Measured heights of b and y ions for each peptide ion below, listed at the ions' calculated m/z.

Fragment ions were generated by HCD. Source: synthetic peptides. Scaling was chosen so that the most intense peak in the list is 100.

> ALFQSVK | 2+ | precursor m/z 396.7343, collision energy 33
608.340 : 100 (y5), 333.213 : 39 (y3)
147.113 : 35 (y1), 461.272 : 21 (y4)
185.128 : 16 (b2), 246.181 : 11 (y2)
721.424 : 11 (y6), 304.674 : 2 (y5++)

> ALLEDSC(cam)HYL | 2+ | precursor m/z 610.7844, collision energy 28
1036.440 : 100 (y8), 923.356 : 96 (y7)
185.128 : 76 (b2), 794.314 : 72 (y6)
679.287 : 23 (y5), 518.724 : 20 (y8++)
298.213 : 19 (b3), 432.224 : 16 (y3)
592.255 : 8 (y4), 295.165 : 5 (y2)
575.266 : 4 (y9++), 427.255 : 3 (b4)
1149.525 : 3 (y9), 132.102 : 2 (y1)
542.282 : 2 (b5), 926.404 : 2 (b8)
462.182 : 1 (y7++), 1089.467 : 1 (b9)

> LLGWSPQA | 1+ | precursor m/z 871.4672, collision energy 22
315.166 : 100 (y3), 402.198 : 39 (y4)
557.308 : 22 (b5), 782.420 : 12 (b7)
645.299 : 10 (y6), 588.278 : 4 (y5)
470.276 : 3 (b4), 654.361 : 3 (b6)
758.383 : 3 (y7), 218.114 : 2 (y2)

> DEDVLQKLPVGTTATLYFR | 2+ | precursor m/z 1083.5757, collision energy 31
1225.658 : 100 (y11), 941.494 : 40 (b8)
459.172 : 34 (b4), 360.104 : 32 (b3)
1338.742 : 25 (y12), 572.256 : 20 (b5)
1029.536 : 10 (y9), 700.315 : 8 (b6)
1466.837 : 8 (y13), 245.077 : 4 (b2)
828.410 : 4 (b7), 175.119 : 3 (y1)
485.251 : 3 (y3), 733.922 : 3 (y13++)
972.515 : 3 (y8), 1128.605 : 3 (y10)
1594.895 : 3 (y14), 322.187 : 2 (y2)
613.332 : 2 (y11++), 699.382 : 2 (y5)
770.420 : 2 (y6), 797.951 : 2 (y14++)
854.493 : 2 (y15++), 871.467 : 2 (y7)
1137.615 : 2 (b10), 598.335 : 1 (y4)
961.541 : 1 (y17++)

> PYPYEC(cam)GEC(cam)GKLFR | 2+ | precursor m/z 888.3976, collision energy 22
758.340 : 100 (y12++), 839.871 : 8 (y13++)
1515.672 : 6 (y12), 261.123 : 5 (b2)
1126.513 : 3 (y9), 650.282 : 2 (b5)
780.419 : 2 (y6), 966.483 : 2 (y8)
1255.556 : 2 (y10), 175.119 : 1 (y1)
435.271 : 1 (y3), 810.313 : 1 (b6)
1418.619 : 1 (y11)

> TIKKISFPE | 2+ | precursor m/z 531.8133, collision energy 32
245.113 : 100 (y2), 848.488 : 29 (y7)
818.513 : 18 (b7), 215.139 : 8 (b2)
720.393 : 8 (y6), 392.182 : 4 (y3)
424.747 : 4 (y7++), 584.413 : 4 (b5)
671.445 : 3 (b6), 458.287 : 2 (b8++)
471.329 : 2 (b4), 148.060 : 1 (y1)

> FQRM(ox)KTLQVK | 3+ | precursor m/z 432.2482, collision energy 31
432.255 : 100 (y7++), 147.113 : 40 (y1)
574.334 : 19 (y9++), 588.372 : 15 (y5)
487.324 : 13 (y4), 246.181 : 11 (y2)
510.305 : 11 (y8++), 525.282 : 8 (b8++)
404.710 : 7 (b6++), 276.134 : 4 (b2)
354.187 : 4 (b5++), 374.240 : 3 (y3)
461.252 : 3 (b7++), 579.271 : 3 (b4)
707.366 : 3 (b5)

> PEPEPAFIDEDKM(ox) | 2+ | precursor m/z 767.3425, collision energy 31
227.103 : 100 (b2), 1081.487 : 55 (y9)
541.247 : 44 (y9++), 654.295 : 42 (y11++)
1307.582 : 30 (y11), 166.053 : 19 (y1)
653.245 : 19 (y5), 453.198 : 12 (b4)
766.329 : 12 (y6), 913.397 : 12 (y7)
294.148 : 9 (y2), 538.218 : 8 (y4)
409.175 : 6 (y3), 324.155 : 5 (b3)
984.434 : 4 (y8), 768.356 : 3 (b7)
881.440 : 3 (b8), 1210.530 : 3 (y10)
621.288 : 2 (b6), 605.768 : 1 (y10++)
996.467 : 1 (b9), 1240.537 : 1 (b11)
1368.632 : 1 (b12)

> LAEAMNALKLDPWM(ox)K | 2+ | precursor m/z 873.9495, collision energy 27
1170.619 : 100 (b11), 577.280 : 96 (y4)
781.889 : 26 (y13++), 147.113 : 25 (y1)
933.486 : 21 (y7), 1231.650 : 20 (y10)
805.391 : 18 (y6), 185.128 : 17 (b2)
294.148 : 17 (y2), 717.368 : 15 (y12++)
1046.570 : 15 (y8), 385.208 : 14 (b4)
314.171 : 12 (b3), 681.849 : 12 (y11++)
692.307 : 12 (y5), 1055.592 : 11 (b10)
1117.607 : 11 (y9), 616.329 : 8 (y10++)
727.379 : 7 (b13++), 814.413 : 7 (b8)
1362.691 : 7 (y11)

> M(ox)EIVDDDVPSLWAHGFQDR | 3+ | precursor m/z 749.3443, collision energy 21
928.932 : 100 (y16++), 879.398 : 66 (y15++)
390.169 : 65 (b3), 985.474 : 42 (y17++)
277.085 : 34 (b2), 657.323 : 29 (y11++)
489.238 : 19 (b4), 821.884 : 17 (y14++)
706.857 : 15 (y12++), 764.371 : 10 (y13++)
604.265 : 5 (b5), 622.294 : 5 (y5)
759.353 : 5 (y6), 830.390 : 4 (y7)
933.387 : 4 (b8), 1049.995 : 4 (y18++)
1313.639 : 4 (y11), 175.119 : 3 (y1)
719.292 : 3 (b6), 834.319 : 3 (b7)
1016.470 : 3 (y8), 380.180 : 2 (y6++)
508.738 : 2 (y8++), 565.273 : 2 (y4)
812.869 : 2 (b14++)

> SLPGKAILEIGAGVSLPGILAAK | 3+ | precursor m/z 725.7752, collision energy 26
869.545 : 100 (y9), 669.429 : 96 (y7)
1025.635 : 43 (y11), 782.513 : 27 (y8)
540.327 : 23 (b11++), 201.123 : 22 (b2)
604.356 : 21 (b13++), 909.540 : 20 (b9)
968.614 : 17 (y10), 988.101 : 15 (y21++)
1153.694 : 15 (y13), 1207.704 : 15 (b13)
575.845 : 11 (b12++), 1022.624 : 10 (b10)
335.218 : 8 (y7++), 1096.672 : 7 (y12)
402.271 : 6 (y4), 455.274 : 6 (b9++)
554.330 : 6 (b6), 653.890 : 6 (b14++)
667.414 : 6 (b7), 1079.646 : 6 (b11)
289.187 : 5 (y3), 633.893 : 5 (y14++)
147.113 : 4 (y1), 511.816 : 4 (b10++)
780.498 : 4 (b8), 1150.683 : 4 (b12)
218.150 : 3 (y2), 572.377 : 3 (y6)
242.150 : 2 (b5++), 391.760 : 2 (y8++)

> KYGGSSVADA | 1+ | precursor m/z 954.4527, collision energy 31
865.405 : 100 (b9), 679.341 : 90 (b7)
750.378 : 59 (b8), 580.273 : 28 (b6)
493.241 : 25 (b5), 826.358 : 20 (y9)
663.294 : 14 (y8), 349.187 : 11 (b3)
292.166 : 8 (b2), 406.208 : 7 (b4)
276.119 : 5 (y3), 205.082 : 4 (y2)
462.219 : 4 (y5), 606.273 : 4 (y7)

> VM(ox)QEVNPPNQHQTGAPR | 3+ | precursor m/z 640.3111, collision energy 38
601.805 : 100 (y11++), 553.279 : 27 (y10++)
1105.550 : 22 (y10), 766.395 : 17 (y7)
1202.603 : 17 (y11), 629.337 : 16 (y6)
247.111 : 14 (b2), 501.278 : 13 (y5)
272.172 : 8 (y2), 1008.497 : 8 (y9)
400.230 : 7 (y4), 504.212 : 7 (b4)
375.170 : 5 (b3), 383.701 : 5 (y7++)
658.826 : 5 (y12++), 894.454 : 5 (y8)
175.119 : 4 (y1), 504.752 : 4 (y9++)
1316.645 : 3 (y12), 343.209 : 1 (y3)

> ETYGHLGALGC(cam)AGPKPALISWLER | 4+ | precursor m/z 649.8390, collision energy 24
690.357 : 100 (y5), 417.246 : 40 (y3)
603.325 : 38 (y4), 897.454 : 32 (b18++)
345.682 : 19 (y5++), 719.414 : 16 (y13++)
827.940 : 15 (y15++), 683.896 : 13 (y12++)
789.419 : 13 (y22+++), 304.162 : 12 (y2)
803.441 : 11 (y6), 840.912 : 9 (b17++)
302.166 : 8 (y4++), 402.224 : 8 (y6++)
799.430 : 7 (y14++), 953.996 : 7 (b19++)
175.119 : 4 (y1), 942.468 : 4 (b9)
997.512 : 4 (b20++), 231.098 : 3 (b2)
655.385 : 3 (y11++), 735.065 : 3 (y21+++)
823.102 : 3 (y23+++), 829.384 : 3 (b8)
884.482 : 3 (y16++), 948.512 : 3 (y18++)
1084.615 : 3 (y9), 1230.557 : 3 (b12)
665.344 : 2 (b20+++), 701.325 : 2 (b6)
716.058 : 2 (y20+++), 500.248 : 1 (b10++)
533.289 : 1 (y14+++), 542.811 : 1 (y9++)
580.264 : 1 (b11++), 588.241 : 1 (b5)
920.001 : 1 (y17++), 999.489 : 1 (b10)
1159.520 : 1 (b11), 1287.579 : 1 (b13)